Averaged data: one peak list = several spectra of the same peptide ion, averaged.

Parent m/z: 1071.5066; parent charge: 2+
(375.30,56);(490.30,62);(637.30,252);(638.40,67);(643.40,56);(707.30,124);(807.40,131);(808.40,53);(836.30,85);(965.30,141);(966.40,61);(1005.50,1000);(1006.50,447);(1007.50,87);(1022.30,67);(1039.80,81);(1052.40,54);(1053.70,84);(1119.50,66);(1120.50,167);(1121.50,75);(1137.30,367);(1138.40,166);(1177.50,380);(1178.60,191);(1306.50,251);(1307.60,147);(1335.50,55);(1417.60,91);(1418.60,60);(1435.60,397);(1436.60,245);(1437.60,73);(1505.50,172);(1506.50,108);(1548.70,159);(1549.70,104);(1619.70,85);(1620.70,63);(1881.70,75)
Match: LM[Oxidation]DFAIEEGDPTGIFDLSR
Conf.: confident, 99%
Lower-ranked matches: none close
Elemental formula: C94H144N22O33S
Matched intensity: 91%
Bonds covered: 12 of 18
Fragment ions: 375.30 (y3) | 490.30 (y4) | 637.30 (y5) | 807.40 (y7) | 1005.50 (y9) | 1120.50 (y10) | 1177.50 (y11) | 1306.50 (y12) | 1435.60 (y13) | 1548.70 (y14) | 1619.70 (y15) | 1881.70 (y17) | 707.30 (b6) | 836.30 (b7) | 965.30 (b8) | 1022.30 (b9) | 1137.30 (b10) | 1335.50 (b12) | 1505.50 (b14) | 1417.60 (y13-H2O) | 1119.50 (b10-H2O) | 638.40 (y5 isotope) | 966.40 (b8 isotope) | 1006.50 (y9 isotope) | 1121.50 (y10 isotope) | 1138.40 (b10 isotope) | 1178.60 (y11 isotope) | 1307.60 (y12 isotope) | 1436.60 (y13 isotope) | 1506.50 (b14 isotope) | 1549.70 (y14 isotope) | 1620.70 (y15 isotope)

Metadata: Origin (species): Rattus norvegicus. Ion dissociation was performed by CID. Expect fragment mass errors of up to 0.5 m/z.